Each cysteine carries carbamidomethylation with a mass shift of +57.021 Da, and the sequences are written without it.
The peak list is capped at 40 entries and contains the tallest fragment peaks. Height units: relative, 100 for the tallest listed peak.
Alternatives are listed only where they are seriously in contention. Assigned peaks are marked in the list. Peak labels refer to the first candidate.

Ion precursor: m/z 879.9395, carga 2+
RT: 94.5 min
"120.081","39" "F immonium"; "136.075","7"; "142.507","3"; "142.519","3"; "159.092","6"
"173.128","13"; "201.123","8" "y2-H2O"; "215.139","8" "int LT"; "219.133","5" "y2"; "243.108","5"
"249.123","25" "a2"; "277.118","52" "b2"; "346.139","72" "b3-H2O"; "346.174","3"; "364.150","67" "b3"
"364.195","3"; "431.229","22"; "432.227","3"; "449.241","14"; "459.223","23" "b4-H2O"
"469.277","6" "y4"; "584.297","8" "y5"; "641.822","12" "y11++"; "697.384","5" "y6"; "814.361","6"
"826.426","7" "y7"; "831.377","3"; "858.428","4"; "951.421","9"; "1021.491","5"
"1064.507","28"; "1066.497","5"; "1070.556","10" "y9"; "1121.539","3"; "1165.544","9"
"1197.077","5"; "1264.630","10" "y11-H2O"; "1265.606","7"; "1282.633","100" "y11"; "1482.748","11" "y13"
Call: FESIPDMLELDHLTV
Match confidence: 0.99
Mods: none
Error: +5.6 ppm
Share of listed intensity explained: 74%
Cleavages seen: 9 of 14
From protein: UTP--glucose-1-phosphate uridylyltransferase (UGP2, Q16851)
Protein's organism: Homo sapiens
Specificity: one end was not made by the enzyme
Residues whose order the peaks leave open: F1-E2, P5-D6, M7-L8, H12-L13, T14-V15

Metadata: Species: Homo sapiens. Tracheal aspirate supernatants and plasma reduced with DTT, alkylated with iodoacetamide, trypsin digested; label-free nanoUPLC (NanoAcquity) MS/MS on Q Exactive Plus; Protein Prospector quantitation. The sample: material: tracheal aspirate; clinical group: intubated premature infant with lung injury. Protease used: trypsin. Fragmentation by HCD.